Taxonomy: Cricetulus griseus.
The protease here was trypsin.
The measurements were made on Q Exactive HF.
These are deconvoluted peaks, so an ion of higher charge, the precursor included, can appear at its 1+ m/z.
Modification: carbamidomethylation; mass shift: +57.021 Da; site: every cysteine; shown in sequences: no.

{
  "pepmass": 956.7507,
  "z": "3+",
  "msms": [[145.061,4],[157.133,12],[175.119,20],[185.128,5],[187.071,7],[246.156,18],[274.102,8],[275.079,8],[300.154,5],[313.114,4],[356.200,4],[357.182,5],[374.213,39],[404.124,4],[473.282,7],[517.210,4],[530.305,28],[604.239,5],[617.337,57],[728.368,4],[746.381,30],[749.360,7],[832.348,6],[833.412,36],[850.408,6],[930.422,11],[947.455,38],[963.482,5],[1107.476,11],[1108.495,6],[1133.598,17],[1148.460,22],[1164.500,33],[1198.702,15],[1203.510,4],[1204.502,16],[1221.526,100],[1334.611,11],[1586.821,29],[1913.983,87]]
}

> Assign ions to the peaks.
{"y1": 175.119, "y2": 246.156, "y3": 374.213, "y4": 473.282, "y5": 530.305, "y6": 617.337, "y7": 746.381, "y8": 833.412, "y9": 947.455, "y10": 1107.476, "y11": 1164.500, "y12": 1221.526, "y13": 1334.611, "b2": 185.128, "b3": 300.154, "b4": 357.182, "b5": 517.210, "b6": 604.239, "b8": 832.348, "b11": 1148.460, "y7-H2O": 728.368, "y9-NH3": 930.422, "y12-H2O": 1203.510, "y12-NH3": 1204.502, "a2": 157.133, "internal-SG": 145.061, "internal-GE": 187.071, "internal-SGE": 274.102, "internal-CN": 275.079}

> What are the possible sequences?
AIDGCSIDNSDLSGELGGCNSESGVQAR (prob. 99%)

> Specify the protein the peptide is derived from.
Leucine-rich repeat flightless-interacting protein 1 isoform X16 (Lrrfip1, A0A9J7K4B1), residues 802 to 829 (shared; other genes: 2).

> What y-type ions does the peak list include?
y1, y2, y3, y4, y5, y6, y7, y8, y9, y10, y11, y12 and y13.

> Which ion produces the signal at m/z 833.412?
m/z 833.412 represents y8, namely the last 8 residues (SESGVQAR), charge 1+.